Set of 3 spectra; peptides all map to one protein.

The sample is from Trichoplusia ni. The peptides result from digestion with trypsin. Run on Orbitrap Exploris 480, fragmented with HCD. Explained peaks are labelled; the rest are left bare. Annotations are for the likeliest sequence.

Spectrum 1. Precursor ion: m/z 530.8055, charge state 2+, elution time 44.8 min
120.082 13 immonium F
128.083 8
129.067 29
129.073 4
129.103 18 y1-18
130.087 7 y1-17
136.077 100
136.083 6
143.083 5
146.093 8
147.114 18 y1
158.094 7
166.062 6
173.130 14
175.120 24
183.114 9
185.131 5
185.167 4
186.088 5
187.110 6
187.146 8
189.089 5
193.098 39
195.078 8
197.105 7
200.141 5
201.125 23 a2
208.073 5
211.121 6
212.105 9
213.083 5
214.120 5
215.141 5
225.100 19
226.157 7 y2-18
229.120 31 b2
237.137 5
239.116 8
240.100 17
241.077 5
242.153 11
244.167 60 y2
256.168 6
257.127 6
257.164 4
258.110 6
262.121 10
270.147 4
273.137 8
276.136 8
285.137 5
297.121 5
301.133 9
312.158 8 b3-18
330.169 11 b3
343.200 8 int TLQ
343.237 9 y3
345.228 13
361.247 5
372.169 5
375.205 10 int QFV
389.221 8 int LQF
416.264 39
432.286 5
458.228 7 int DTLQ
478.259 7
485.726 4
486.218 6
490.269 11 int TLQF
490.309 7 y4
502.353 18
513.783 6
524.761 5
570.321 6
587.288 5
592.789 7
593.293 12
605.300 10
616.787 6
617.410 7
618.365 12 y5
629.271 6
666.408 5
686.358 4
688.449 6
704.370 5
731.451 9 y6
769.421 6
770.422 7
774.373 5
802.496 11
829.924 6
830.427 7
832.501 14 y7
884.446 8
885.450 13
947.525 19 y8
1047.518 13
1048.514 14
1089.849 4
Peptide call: IDTLQFVPK
Confidence in the match: 0.99

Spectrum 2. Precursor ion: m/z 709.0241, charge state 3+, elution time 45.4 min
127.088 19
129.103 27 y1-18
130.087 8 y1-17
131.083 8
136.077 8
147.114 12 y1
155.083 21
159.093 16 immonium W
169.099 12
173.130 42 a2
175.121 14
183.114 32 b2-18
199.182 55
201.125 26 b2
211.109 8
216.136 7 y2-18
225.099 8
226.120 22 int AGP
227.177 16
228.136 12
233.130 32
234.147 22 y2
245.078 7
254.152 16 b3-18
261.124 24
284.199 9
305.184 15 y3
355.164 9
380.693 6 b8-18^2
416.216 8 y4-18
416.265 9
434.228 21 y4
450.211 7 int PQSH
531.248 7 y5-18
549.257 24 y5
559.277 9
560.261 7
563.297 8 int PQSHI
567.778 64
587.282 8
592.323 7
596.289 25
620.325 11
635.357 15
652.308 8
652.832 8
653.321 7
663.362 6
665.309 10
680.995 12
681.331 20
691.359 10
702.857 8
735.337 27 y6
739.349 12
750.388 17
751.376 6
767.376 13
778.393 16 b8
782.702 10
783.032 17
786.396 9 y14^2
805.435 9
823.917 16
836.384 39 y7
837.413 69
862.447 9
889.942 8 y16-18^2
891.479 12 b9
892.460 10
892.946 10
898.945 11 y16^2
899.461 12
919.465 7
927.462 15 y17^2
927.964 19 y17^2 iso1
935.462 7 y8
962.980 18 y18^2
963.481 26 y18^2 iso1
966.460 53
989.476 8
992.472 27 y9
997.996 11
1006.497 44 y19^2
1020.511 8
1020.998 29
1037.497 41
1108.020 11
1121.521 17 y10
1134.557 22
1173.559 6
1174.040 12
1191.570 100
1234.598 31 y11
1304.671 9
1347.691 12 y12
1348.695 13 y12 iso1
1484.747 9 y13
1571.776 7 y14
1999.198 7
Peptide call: ISAGPQSHILEGVTWDEASK
Confidence in the match: 0.99

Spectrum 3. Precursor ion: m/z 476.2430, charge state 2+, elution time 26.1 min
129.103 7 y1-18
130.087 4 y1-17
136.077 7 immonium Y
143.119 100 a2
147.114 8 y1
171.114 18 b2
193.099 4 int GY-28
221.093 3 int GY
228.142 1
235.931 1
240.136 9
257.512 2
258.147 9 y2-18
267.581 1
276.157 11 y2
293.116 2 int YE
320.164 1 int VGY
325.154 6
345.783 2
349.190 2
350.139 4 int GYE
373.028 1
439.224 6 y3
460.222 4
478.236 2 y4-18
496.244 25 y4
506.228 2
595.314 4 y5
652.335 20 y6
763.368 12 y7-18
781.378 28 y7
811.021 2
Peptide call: GIEGVGYEK
Confidence in the match: 0.99

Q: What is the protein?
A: Protein hu-li tai shao isoform X1 (LOC113496708, A0A7E5VTZ6).

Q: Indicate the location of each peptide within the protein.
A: GIEGVGYEK (104-112), IDTLQFVPK (464-472), ISAGPQSHILEGVTWDEASK (495-514).

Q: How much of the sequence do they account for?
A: Of 810 residues, they cover 38 (5%).